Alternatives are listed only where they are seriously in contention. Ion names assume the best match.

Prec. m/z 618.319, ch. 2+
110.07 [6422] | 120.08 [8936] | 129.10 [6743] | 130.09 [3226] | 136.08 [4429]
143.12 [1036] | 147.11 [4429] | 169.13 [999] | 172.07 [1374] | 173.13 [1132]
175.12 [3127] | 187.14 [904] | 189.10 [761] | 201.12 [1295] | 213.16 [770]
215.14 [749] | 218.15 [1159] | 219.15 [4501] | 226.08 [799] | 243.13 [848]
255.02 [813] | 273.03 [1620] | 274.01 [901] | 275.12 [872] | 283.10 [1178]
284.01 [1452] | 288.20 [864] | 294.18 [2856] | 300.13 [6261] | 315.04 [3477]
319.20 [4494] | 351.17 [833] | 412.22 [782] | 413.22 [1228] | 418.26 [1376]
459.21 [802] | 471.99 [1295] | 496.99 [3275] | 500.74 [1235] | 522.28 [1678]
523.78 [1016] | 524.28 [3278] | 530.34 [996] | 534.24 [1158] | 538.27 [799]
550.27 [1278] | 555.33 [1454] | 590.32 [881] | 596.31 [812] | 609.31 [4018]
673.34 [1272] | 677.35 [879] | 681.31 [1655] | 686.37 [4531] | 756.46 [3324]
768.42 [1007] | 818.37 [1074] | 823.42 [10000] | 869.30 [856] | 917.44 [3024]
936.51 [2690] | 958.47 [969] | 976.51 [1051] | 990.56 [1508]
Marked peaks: H immonium 110.07, y1-H2O 129.10, y1-NH3 130.09, y1 147.11, b2 172.07, y2-NH3 201.12, y2 218.15, b3-NH3 283.10, b3 300.13, y3 319.20, y7^2 412.22, b4 413.22, y4 418.26, b9-H2O^2 500.74, a5 522.28, y9-H2O^2 523.78, y9-NH3^2 524.28, b5 550.27, y5 555.33, precursor-H2O^2 609.31, b6 681.31, y6 686.37, b7 818.37, y7 823.42, b8 917.44, y8 936.51
Top hit: GNQIHMHVTAK (99%)
Theoretical neutral mass: 1234.6241 Da | Share of listed intensity explained: 55% | Observed mass: 1234.623 Da | Order not shown by the fragments: G1-N2

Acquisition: The sample derives from Homo sapiens. Frag. method: HCD.